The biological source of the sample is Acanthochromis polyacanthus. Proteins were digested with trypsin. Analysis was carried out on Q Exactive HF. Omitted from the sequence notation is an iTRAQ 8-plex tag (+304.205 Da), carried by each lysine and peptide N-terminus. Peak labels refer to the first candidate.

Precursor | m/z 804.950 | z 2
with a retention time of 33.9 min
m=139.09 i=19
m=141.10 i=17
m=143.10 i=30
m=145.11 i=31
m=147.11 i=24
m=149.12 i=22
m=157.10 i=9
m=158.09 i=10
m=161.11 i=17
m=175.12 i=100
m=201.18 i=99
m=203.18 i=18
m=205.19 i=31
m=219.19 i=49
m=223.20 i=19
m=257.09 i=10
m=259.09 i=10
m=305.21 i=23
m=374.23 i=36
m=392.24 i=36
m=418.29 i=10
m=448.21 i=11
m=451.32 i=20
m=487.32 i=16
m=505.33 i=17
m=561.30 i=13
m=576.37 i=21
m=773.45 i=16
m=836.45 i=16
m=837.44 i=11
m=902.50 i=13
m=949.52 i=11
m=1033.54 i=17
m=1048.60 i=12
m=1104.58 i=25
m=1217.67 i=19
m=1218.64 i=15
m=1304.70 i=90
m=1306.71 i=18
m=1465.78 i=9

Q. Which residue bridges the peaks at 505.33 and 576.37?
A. The gap comes to 71.04. The residue that fits is alanine (A), residue mass 71.04.

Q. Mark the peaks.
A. 175.12 y1 +R, 448.21 y4 +TGD, 561.30 y5 +L, 773.45 y7 +LV, 902.50 y8 +E, 1033.54 y9 +M, 1104.58 y10 +A, 1217.67 y11 +L, 392.24 b1 +S, 505.33 b2 +L, 576.37 b3 +A, 836.45 b5 +ME, 949.52 b6 +L, 1048.60 b7 +V, 158.09 y1-NH3, 487.32 b2-H2O, 305.21 cleaved tag

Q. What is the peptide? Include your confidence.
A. SLAMELVLTGDR
Posterior probability: 0.99

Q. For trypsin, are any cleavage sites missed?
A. The peptide contains none.